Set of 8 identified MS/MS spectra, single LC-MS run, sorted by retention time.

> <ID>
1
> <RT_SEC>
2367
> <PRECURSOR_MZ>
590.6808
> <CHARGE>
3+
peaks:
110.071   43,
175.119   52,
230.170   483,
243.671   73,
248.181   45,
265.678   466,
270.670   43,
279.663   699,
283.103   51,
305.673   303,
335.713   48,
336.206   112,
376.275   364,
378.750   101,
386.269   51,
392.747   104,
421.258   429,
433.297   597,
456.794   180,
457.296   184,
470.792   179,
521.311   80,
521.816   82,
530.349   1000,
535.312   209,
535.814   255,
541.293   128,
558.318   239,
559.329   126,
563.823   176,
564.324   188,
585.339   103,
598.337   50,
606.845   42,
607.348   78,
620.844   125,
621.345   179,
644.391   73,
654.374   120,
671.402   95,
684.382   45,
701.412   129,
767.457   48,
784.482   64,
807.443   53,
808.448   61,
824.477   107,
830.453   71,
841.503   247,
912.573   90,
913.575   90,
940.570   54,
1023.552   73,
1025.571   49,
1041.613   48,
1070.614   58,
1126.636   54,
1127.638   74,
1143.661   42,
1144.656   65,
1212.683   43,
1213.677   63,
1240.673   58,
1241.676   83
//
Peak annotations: {"y1 +K(+229.16)": 376.275, "y2 +G": 433.297, "y3 +P": 530.349, "y3++": 265.678, "y4 +N": 644.391, "y5 +G": 701.412, "y6 +E": 830.453, "b1 +(+229.16)-R": 386.269, "b3 +GD": 558.318, "b3++": 279.663, "b4 +I": 671.402, "b4++": 336.206, "b5 +I": 784.482, "b5++": 392.747, "b6 +G": 841.503, "b6++": 421.258, "b7 +V": 940.570, "b7++": 470.792, "b8++ +E": 535.312, "b9 +G": 1126.636, "b9++": 563.823, "b10 +N": 1240.673, "b10++": 620.844, "y5-NH3": 684.382, "b3-NH3": 541.293, "b4-NH3": 654.374, "b5-NH3": 767.457, "b6-NH3": 824.477, "a10": 1212.683, "cleaved tag": 230.170, "b8++ isotope": 535.814, "b9++ isotope": 564.324, "b10++ isotope": 621.345, "b9 isotope": 1127.638, "a10 isotope": 1213.677, "b10 isotope": 1241.676}
Possible identities:
- (+229.16)-RGDIIGVEGNPGK(+229.16) (confident, 99%)

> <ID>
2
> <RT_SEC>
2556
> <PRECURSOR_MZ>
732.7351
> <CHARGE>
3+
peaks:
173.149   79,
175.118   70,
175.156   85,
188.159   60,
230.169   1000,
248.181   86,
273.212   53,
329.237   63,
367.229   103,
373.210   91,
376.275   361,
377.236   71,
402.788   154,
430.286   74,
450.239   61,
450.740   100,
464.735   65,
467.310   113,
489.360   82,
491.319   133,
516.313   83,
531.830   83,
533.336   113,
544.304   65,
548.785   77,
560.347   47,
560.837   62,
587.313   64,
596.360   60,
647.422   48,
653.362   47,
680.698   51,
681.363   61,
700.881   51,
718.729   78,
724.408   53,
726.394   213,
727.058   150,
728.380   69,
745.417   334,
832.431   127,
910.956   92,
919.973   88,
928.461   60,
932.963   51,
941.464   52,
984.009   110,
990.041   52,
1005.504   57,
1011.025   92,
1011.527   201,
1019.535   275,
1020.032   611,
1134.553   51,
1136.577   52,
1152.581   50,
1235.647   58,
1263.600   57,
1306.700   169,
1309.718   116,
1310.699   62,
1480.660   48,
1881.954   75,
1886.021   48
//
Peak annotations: {"y1 +K(+229.16)": 376.275, "y3++ +AK(+229.16)": 402.788, "y4++ +E": 467.310, "y5++ +E": 531.830, "y6++ +E": 596.360, "y8++ +ME": 726.394, "y10++ +PD": 832.431, "b1 +(+229.16)-F": 377.236, "b2 +R": 533.336, "b4 +PD": 745.417, "b4++": 373.210, "b6 +ME": 1005.504, "b7 +E": 1134.553, "b8 +E": 1263.600, "b11++ +EAK(+229.16)": 910.956, "b2-NH3": 516.313, "b4-NH3": 728.380, "precursor-NH3+++": 727.058, "cleaved tag": 230.169}
Possible identities:
- (+229.16)-FRPDMEEEEAK(+229.16)K(+229.16) (confident, 99%)

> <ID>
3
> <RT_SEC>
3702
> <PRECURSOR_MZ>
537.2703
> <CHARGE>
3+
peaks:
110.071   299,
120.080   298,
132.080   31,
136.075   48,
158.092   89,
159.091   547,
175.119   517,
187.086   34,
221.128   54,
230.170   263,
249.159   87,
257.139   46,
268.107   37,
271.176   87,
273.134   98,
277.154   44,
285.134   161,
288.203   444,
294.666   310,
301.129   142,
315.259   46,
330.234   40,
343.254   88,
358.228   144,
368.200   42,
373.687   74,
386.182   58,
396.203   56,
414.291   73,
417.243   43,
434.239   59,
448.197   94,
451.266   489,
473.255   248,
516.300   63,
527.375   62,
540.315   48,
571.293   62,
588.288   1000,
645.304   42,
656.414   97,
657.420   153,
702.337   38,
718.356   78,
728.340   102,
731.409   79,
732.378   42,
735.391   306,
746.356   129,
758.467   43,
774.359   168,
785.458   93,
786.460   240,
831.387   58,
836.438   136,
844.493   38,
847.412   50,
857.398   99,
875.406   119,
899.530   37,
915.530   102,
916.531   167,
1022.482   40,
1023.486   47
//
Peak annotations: {"y1 +R": 175.119, "y2 +L": 288.203, "y3 +Y": 451.266, "y4++ +H": 294.666, "y5 +F": 735.391, "y5++": 368.200, "y6 +T": 836.438, "b1 +(+229.16)-Q": 358.228, "b2 +D": 473.255, "b3 +D": 588.288, "b4 +W": 774.359, "b5 +T": 875.406, "b6 +F": 1022.482, "y1-NH3": 158.092, "y2-NH3": 271.176, "y3-NH3": 434.239, "y4-NH3": 571.293, "b5-H2O": 857.398, "a1": 330.234, "a5": 847.412, "int YL-CO": 249.159, "int FH-CO": 257.139, "int HY-CO": 273.134, "int YL": 277.154, "int FH": 285.134, "int HY": 301.129, "int TFH": 386.182, "int FHY": 448.197, "imm(H)": 110.071, "imm(F)": 120.080, "imm(Y)": 136.075, "imm(W)": 159.091, "cleaved tag": 230.170, "b6 isotope": 1023.486}
Possible identities:
- (+229.16)-QDDWTFHYLR (confident, 99%)

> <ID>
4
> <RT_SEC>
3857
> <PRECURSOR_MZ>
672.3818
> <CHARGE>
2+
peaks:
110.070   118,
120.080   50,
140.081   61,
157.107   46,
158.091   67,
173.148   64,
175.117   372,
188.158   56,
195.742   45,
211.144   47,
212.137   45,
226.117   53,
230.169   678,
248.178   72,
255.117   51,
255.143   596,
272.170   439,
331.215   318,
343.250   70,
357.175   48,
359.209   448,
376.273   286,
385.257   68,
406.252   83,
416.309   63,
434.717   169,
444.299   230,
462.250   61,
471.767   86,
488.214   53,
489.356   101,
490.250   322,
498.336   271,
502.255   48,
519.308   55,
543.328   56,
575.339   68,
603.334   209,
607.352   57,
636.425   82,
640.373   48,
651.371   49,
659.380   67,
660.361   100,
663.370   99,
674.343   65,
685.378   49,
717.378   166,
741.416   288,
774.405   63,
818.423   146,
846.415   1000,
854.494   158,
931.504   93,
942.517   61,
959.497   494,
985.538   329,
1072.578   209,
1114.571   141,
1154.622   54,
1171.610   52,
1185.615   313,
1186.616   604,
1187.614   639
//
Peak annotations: {"y1 +R": 175.117, "y2 +P": 272.170, "y3 +I": 385.257, "y4 +I": 498.336, "y7 +GGE": 741.416, "y8 +L": 854.494, "y9 +M": 985.538, "b1 +(+229.16)-E": 359.209, "b2 +M": 490.250, "b3 +L": 603.334, "b4 +G": 660.361, "b5 +G": 717.378, "b6 +E": 846.415, "b7 +I": 959.497, "b8 +I": 1072.578, "y1-H2O": 157.107, "y1-NH3": 158.091, "y2-NH3": 255.143, "a1": 331.215, "a2": 462.250, "a3": 575.339, "a6": 818.423, "a7": 931.504, "precursor-H2O++": 663.370, "int IP": 211.144, "int LGGE": 357.175, "cleaved tag": 230.169}
Possible identities:
- (+229.16)-EMLGGEIIPR (confident, 99%)

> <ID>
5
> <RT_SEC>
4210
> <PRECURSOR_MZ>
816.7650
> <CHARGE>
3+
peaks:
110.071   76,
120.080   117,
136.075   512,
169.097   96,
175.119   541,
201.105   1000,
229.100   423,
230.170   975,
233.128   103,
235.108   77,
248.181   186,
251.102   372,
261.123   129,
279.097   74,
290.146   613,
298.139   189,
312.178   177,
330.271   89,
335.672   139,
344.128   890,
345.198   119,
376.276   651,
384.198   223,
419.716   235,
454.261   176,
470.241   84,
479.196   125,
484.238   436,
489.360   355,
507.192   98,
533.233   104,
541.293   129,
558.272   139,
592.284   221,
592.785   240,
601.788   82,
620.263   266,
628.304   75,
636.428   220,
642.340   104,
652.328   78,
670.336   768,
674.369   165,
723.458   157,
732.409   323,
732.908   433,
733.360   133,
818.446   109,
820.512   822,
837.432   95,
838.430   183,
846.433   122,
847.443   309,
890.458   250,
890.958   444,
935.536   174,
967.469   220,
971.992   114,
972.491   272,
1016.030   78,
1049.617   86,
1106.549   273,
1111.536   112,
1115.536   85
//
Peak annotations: {"y1 +K(+229.16)": 376.276, "y2 +I": 489.360, "y3 +F": 636.428, "y4 +S": 723.458, "y5 +P": 820.512, "y6 +D": 935.536, "b2 +(+229.16)-SH": 454.261, "b3 +S": 541.293, "b4 +E": 670.336, "b4++": 335.672, "b5++ +P": 384.198, "b6 +A": 838.430, "b6++": 419.716, "b7 +E": 967.469, "b7++": 484.238, "y11-H2O++": 732.409, "y11-NH3++": 732.908, "b4-H2O": 652.328, "b9-H2O++": 592.284, "a4": 642.340, "int EPA": 298.139, "imm(H)": 110.071, "imm(F)": 120.080, "cleaved tag": 230.170, "b9-H2O++ isotope": 592.785}
Possible identities:
- (+229.16)-SHSEPAEFSAQLDPSFIK(+229.16) (confident, 99%)

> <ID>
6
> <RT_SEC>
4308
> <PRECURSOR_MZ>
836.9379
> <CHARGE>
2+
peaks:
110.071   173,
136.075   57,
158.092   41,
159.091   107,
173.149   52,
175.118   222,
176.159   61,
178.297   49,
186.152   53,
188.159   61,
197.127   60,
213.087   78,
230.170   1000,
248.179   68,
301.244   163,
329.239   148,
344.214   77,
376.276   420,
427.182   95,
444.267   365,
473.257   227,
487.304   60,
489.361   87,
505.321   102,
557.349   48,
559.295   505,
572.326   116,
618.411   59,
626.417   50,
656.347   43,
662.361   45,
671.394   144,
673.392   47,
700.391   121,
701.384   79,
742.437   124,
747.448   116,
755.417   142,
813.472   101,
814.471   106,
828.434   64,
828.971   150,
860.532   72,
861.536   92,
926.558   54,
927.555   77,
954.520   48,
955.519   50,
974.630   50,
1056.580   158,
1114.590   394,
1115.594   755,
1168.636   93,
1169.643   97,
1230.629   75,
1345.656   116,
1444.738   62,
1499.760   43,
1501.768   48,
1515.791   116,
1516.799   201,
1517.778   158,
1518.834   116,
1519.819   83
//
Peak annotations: {"y1 +R": 175.118, "y4 +QIA": 487.304, "y9": 1114.590, "b1 +(+229.16)-V": 329.239, "b2 +D": 444.267, "b3 +D": 559.295, "b4 +P": 656.347, "b5 +V": 755.417, "y1-NH3": 158.092, "a1": 301.244, "precursor-NH3++": 828.434, "int DDPV": 427.182, "imm(W)": 159.091, "cleaved tag": 230.170}
Possible identities:
- (+229.16)-VDDPVWNMQIAR (confident, 99%)
Probably mixed in: (+229.16)-NEVQLLEIEK(+229.16)/2 at m/z 837.00, with y1 376.276, b2 473.257, y2 505.321, b3 572.326, y4 747.448, b5 813.472, y5 860.532, b6 926.558

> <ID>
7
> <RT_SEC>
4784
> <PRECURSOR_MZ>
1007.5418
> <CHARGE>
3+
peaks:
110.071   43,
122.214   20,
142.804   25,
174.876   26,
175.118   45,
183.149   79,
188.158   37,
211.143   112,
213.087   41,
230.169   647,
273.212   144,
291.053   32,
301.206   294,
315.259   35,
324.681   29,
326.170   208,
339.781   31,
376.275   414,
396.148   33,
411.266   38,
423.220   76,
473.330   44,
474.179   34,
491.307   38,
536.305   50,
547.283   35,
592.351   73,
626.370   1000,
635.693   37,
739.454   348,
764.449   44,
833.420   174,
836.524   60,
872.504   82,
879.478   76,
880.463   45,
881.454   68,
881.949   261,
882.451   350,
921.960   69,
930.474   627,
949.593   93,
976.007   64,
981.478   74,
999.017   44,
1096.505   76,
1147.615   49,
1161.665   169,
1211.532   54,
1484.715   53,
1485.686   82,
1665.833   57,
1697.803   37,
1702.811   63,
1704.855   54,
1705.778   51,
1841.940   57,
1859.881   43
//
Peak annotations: {"y1 +K(+229.16)": 376.275, "y2 +D": 491.307, "y3 +T": 592.351, "y6 +EME": 981.478, "y7 +D": 1096.505, "y8 +D": 1211.532, "y10 +PK(+229.16)": 1665.833, "y10++": 833.420, "y11++ +P": 881.949, "y12++ +P": 930.474, "b1 +(+229.16)-A": 301.206, "b4 +PLD": 626.370, "b5 +I": 739.454, "b7 +PI": 949.593, "b9 +PD": 1161.665, "y12-H2O": 1841.940, "y12-NH3++": 921.960, "a1": 273.212, "int PL-CO": 183.149, "int PL": 211.143, "int PD": 213.087, "int PLD": 326.170, "int PIPD": 423.220, "int PLDIP": 536.305, "int PPPK(+229.16)D": 764.449, "int PPPK(+229.16)DD": 879.478, "cleaved tag": 230.169, "y11++ isotope": 882.451}
Possible identities:
- (+229.16)-APLDIPIPDPPPK(+229.16)DDEMETDK(+229.16) (confident, 99%)

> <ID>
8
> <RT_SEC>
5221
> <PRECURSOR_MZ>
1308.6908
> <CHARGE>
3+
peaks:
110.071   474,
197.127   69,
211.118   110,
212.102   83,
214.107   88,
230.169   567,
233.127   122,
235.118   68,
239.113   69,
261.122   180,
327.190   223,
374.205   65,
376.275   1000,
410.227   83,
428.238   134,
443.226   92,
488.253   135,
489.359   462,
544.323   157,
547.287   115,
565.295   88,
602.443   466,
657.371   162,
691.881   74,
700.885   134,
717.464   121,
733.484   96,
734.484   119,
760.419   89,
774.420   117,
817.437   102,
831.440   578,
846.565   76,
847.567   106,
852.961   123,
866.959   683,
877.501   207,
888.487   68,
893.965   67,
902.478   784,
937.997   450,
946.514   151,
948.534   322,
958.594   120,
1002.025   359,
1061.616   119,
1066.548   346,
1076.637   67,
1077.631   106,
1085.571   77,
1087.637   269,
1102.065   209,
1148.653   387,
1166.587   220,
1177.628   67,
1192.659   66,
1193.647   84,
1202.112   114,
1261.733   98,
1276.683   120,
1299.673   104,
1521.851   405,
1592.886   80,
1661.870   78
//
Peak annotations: {"y1 +K(+229.16)": 376.275, "y2 +I": 489.359, "y3 +L": 602.443, "y4 +D": 717.464, "y5 +C(+57.02)": 877.501, "y6 +A": 948.534, "y7 +I": 1061.616, "y8 +S": 1148.653, "y9 +I": 1261.733, "y11 +PY": 1521.851, "y12 +A": 1592.886, "b2 +(+229.16)-EE": 488.253, "b4 +IK(+229.16)": 958.594, "b5 +E": 1087.637, "b5++": 544.323, "b7++ +PE": 657.371, "b8++ +S": 700.885, "b9++ +F": 774.420, "b10 +N": 1661.870, "b10++": 831.440, "b11++ +A": 866.959, "b12++ +A": 902.478, "b13++ +A": 937.997, "b14++ +Q": 1002.025, "b15++ +E": 1066.548, "b16++ +A": 1102.065, "b17++ +E": 1166.587, "b18++ +A": 1202.112, "y13-NH3++": 852.961, "b8-H2O++": 691.881, "b12-NH3++": 893.965, "int PY-CO": 233.127, "int PY": 261.122, "int PYI": 374.205, "cleaved tag": 230.169}
Possible identities:
- (+229.16)-EEIK(+229.16)EPESFNAAAQEAEAPYISIAC(+57.02)DLIK(+229.16) (confident, 99%)

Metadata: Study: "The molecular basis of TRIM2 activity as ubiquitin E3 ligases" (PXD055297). The study covers Homo sapiens and Mus musculus. The sample: method: TMT isobaric labelling, high pH reversed-phase fractionation, nanoLC-MS/MS DDA; fraction: fraction 11. Protein digestion was performed with trypsin. Ions fragmented via HCD.